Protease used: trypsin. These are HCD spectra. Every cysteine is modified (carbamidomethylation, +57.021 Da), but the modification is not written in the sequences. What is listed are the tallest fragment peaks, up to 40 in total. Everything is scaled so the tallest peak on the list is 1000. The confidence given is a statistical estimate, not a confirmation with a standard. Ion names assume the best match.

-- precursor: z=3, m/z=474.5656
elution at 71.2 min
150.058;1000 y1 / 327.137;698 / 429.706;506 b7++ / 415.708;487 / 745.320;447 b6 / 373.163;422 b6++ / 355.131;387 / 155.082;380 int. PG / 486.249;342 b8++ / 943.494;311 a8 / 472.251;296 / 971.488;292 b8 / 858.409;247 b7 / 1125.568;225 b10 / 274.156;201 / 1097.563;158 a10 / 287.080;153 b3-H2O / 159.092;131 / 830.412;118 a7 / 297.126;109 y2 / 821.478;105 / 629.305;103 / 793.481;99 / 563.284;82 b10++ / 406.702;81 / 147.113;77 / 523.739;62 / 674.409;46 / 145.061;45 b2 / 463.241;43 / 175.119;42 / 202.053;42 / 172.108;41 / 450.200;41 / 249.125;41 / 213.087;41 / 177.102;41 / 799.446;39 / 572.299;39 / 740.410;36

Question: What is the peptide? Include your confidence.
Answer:
1. GSCFHRIIPGFM (prob. 99%)

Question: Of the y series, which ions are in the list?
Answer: y1 and y2.

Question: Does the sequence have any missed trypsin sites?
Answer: Total missed: 1 (after R6).